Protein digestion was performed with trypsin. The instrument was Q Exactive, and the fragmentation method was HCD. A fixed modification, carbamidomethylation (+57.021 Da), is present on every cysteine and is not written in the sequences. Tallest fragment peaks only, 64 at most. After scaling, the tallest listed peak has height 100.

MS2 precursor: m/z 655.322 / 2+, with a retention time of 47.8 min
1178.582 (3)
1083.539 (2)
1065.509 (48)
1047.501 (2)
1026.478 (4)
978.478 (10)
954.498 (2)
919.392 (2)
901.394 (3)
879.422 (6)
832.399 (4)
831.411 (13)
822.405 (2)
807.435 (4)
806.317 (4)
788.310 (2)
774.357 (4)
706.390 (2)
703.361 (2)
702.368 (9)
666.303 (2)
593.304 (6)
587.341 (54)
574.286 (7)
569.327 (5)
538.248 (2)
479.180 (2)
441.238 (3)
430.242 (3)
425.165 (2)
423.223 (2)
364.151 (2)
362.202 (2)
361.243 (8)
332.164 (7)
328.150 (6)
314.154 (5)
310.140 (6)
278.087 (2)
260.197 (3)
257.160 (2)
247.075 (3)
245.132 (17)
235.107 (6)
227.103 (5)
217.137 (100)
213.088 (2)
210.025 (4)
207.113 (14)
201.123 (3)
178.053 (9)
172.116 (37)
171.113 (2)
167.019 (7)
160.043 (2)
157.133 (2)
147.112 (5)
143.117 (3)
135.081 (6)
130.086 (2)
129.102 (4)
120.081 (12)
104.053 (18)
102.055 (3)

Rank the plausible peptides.
MISFEDPETIK, probability 99%

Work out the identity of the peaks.
mz,ion
102.055,Imm-E
104.053,Imm-M
120.081,Imm-F
129.102,y1-H2O
130.086,y1-NH3
147.112,y1
201.123,int IS
207.113,int SF-CO
213.088,int DP
217.137,a2
227.103,int PE
235.107,int SF
245.132,b2
260.197,y2
310.140,int PET-H2O
314.154,b3-H2O
328.150,int PET
332.164,b3
361.243,y3
364.151,int SFE
441.238,int PETI
479.180,int SFED
569.327,y5-H2O
587.341,y5
702.368,y6
831.411,y7
978.478,y8
1047.501,y9-H2O
1065.509,y9

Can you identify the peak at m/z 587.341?
The ion y5 gives the peak at m/z 587.341; it corresponds to the last 5 residues (PETIK), charge 1+.

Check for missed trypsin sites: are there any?
No site was missed.

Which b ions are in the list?
b2 and b3.

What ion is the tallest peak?
m/z 217.137, ion a2, the first 2 residues (MI), charge 1+, minus CO.